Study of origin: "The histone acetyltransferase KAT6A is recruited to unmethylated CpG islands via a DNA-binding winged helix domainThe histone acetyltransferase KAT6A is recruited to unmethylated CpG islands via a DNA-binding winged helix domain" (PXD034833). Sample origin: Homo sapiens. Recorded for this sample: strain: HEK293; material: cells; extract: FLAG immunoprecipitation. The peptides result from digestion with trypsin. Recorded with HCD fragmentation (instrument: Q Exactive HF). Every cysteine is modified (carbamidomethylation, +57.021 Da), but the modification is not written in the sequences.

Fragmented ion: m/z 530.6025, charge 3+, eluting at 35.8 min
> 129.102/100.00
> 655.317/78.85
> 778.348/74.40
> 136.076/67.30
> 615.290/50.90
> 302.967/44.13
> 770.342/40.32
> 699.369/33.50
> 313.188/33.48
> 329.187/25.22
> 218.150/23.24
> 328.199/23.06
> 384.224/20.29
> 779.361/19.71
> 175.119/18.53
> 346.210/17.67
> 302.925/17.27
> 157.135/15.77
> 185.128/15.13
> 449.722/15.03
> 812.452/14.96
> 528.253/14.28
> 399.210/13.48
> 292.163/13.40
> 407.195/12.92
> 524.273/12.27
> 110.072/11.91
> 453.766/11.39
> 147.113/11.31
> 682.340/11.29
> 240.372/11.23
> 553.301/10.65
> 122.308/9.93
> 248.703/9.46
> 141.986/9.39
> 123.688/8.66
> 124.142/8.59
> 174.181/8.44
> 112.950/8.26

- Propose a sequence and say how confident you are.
  KVVENEIYSESHR, probability 99%

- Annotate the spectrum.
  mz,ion
175.119,y1 +R
399.210,y3 +SH
528.253,y4 +E
615.290,y5 +S
778.348,y6 +Y
699.369,b6
812.452,b7 +I
553.301,b5-17
682.340,b6-17
110.072,H immonium
136.076,Y immonium

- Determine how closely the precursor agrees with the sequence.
  The m/z should be 530.6021 in theory, so the error is +0.7 ppm.